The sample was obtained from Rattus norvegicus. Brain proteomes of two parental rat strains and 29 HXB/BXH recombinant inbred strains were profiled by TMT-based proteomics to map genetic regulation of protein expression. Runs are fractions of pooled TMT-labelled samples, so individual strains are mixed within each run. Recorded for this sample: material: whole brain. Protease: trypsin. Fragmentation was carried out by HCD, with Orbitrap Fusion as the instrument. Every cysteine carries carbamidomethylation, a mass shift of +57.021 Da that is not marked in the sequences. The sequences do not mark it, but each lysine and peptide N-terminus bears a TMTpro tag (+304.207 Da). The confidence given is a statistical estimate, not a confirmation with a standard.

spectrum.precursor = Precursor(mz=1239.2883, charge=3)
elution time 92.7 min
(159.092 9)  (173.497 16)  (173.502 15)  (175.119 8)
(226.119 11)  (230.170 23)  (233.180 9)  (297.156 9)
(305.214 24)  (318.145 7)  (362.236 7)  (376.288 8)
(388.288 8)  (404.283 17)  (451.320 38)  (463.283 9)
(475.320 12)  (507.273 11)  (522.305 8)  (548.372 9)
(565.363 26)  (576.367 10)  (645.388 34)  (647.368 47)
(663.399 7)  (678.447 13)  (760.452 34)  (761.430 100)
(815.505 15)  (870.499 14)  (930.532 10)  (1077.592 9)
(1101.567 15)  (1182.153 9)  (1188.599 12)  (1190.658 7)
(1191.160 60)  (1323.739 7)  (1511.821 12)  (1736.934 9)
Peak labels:
y1 +K 451.32
y2 +N 565.36
y3 +I 678.45
y4 +H 815.51
y5 +D 930.53
y8 +FFV 1323.74
b1 +V 404.28
b2 +A 475.32
b4 +GD 647.37
b5 +L 760.45
b8 +PYG 1077.59
a1 376.29
int PYG 318.15
W immonium 159.09
tag ion 305.21
Sequence: VAGDLPYGWEQETDENGQVFFVDHINK
Conf.: 0.90
Precursor mass error: -0.6 ppm | Backbone bonds with an ion: 11 of 26 | Stretches of unproven order: G3-D4, P6-G8, W9-V19, F20-V22